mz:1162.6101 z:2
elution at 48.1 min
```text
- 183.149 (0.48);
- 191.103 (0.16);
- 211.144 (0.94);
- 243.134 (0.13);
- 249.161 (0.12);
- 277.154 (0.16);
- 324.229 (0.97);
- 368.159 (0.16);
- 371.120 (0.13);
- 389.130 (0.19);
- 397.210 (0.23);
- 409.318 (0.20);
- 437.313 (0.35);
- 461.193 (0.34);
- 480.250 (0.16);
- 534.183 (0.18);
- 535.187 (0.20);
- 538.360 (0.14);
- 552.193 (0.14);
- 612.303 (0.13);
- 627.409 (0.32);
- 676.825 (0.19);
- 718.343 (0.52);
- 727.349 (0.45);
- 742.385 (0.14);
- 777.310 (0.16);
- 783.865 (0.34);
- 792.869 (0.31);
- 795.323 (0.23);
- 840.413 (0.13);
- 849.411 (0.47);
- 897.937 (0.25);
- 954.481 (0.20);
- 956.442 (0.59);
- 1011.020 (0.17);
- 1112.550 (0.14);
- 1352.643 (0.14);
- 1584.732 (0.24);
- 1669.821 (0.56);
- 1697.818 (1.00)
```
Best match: C(cam)GSRPPPGFPGLETMLPLLLTA
Posterior probability: 99%
Other possibilities: none in contention
PTMs: carbamidomethylation on C1 | Error: -0.5 ppm | Intensity explained: 81% | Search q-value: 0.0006 | Taxon: Homo sapiens | Precursor neutral mass: 2323.206 Da | Peptide ends: one end was not made by the enzyme
Fragment assignments: b16 1697.82, LPL internal 324.23, LP internal 211.14, b9 956.44, a16 1669.82, b14-H2O++ 718.34, LP-CO internal 183.15, b16++ 849.41, b14++ 727.35, LPLL internal 437.31, b4 461.19, b15-H2O++ 783.87, y6 627.41, b15++ 792.87, b17++ 897.94, b15 1584.73, PGLE internal 397.21, b18++ 954.48, b13++ 676.83, b19++ 1011.02, y2 191.10, PLLLT internal 538.36, b13 1352.64, LE internal 243.13, b16-H2O++ 840.41, b12++ 612.30

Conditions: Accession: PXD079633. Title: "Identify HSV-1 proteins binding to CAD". The specimen is from Homo sapiens. Recorded for this sample: strain: HEK293T; material: cell lysate; genotype: overexpression of Flag-tagged CAD; treatment: HSV-1 infection. Protease used: trypsin. Note that the data were acquired on Q Exactive with HCD fragmentation.